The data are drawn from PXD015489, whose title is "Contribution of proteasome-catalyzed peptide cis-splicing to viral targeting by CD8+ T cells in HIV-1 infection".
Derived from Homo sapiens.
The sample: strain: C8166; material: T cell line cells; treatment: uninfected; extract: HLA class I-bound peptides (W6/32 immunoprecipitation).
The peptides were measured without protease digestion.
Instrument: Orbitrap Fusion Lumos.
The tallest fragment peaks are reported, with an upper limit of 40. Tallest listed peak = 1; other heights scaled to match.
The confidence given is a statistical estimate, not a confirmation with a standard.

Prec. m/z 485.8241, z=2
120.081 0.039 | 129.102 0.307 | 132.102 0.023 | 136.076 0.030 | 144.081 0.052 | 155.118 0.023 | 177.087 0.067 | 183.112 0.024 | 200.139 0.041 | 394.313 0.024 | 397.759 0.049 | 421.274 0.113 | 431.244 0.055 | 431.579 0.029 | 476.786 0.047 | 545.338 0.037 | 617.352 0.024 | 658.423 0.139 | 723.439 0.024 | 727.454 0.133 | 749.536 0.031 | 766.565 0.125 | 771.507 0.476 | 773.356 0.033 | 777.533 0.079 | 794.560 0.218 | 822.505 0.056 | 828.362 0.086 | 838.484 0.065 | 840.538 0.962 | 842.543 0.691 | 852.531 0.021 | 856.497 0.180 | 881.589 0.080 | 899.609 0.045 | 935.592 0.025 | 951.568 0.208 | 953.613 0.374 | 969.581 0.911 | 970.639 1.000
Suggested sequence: KALLRLVSA
Probability correct: 0.99
Modified residues: none
Precursor error: +0.2 ppm
Matched intensity: 43%
Bonds covered: 6 of 8
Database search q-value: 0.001
Precursor neutral mass: 969.634 Da
Order taken from the database: R5-V7
Peak labels:
970.639 precursor
842.543 y8
771.507 y7
794.560 b7
658.423 y6
766.565 a7
881.589 b8
777.533 b7-NH3
177.087 y2
200.139 b2
545.338 y5
183.112 b2-NH3